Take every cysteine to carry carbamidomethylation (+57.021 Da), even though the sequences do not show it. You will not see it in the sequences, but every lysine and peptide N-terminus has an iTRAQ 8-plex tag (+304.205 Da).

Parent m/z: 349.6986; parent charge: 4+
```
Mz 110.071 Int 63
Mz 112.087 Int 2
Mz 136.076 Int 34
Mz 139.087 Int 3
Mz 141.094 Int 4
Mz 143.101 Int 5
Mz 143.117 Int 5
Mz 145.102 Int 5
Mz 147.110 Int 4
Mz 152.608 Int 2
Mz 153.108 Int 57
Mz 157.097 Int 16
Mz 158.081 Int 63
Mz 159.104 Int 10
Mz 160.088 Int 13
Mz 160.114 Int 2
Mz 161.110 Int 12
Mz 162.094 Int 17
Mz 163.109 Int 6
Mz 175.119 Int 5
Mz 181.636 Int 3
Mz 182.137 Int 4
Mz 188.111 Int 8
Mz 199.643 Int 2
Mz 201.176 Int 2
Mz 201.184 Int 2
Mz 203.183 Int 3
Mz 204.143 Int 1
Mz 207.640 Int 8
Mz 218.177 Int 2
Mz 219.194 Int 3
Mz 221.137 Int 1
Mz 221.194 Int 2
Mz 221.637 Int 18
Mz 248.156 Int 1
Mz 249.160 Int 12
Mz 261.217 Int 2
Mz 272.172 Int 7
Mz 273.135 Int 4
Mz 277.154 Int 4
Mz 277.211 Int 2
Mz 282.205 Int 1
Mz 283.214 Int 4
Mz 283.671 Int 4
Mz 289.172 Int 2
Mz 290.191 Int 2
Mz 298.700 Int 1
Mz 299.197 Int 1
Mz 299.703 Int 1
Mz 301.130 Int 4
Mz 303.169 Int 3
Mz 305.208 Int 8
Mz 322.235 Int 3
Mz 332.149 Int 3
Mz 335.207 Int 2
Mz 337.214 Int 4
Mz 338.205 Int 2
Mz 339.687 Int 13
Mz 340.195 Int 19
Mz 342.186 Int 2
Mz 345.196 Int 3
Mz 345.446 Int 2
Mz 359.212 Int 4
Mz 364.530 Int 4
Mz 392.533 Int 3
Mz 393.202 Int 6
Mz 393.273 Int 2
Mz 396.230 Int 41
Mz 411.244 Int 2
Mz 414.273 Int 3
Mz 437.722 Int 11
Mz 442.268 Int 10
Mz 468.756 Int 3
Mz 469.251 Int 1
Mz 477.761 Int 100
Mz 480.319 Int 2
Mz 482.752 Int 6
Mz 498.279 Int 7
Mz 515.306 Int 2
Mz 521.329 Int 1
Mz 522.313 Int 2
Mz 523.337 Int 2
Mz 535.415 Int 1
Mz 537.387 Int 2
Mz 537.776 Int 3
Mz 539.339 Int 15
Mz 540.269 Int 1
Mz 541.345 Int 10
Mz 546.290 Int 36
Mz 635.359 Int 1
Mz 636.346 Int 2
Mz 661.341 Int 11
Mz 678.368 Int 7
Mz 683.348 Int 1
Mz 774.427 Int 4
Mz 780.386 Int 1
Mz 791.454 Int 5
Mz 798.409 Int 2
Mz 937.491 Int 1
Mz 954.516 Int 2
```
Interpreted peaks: 110.071 immonium H, 112.087 immonium R-NH3, 136.076 immonium Y, 175.119 y1, 221.637 b1²⁺, 249.160 internal-YL-CO, 272.172 y2, 277.154 internal-YL, 303.169 b2²⁺, 339.687 y5²⁺, 345.196 p-H2O⁴⁺, 345.446 p-NH3⁴⁺, 396.230 y6²⁺, 411.244 y3-NH3, 414.273 a1, 442.268 b1, 468.756 y7-H2O²⁺, 469.251 y7-NH3²⁺, 477.761 y7²⁺, 498.279 y4-NH3, 515.306 y4, 661.341 y5-NH3, 678.368 y5, 774.427 y6-NH3, 791.454 y6, 937.491 y7-NH3, 954.516 y7
Call: HYLYSRPR
Est. probability: 0.99
Other contenders: -
Formula: C57[13C]7H98N19[15N]O15; Calculated monoisotopic mass: 1394.7726 Da; Precursor error: -5.2 ppm; Matched intensity: 44%; Backbone bonds with an ion: 6 of 7; Protein: SHSP domain-containing protein (PTTT1_LOCUS6917, A0A8J9TET6); Species: Phaeodactylum tricornutum; Precursor neutral mass: 1394.765 Da

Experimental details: Sample organism: Phaeodactylum tricornutum. Proteolysis: trypsin. Acquisition was done on LTQ Orbitrap Velos.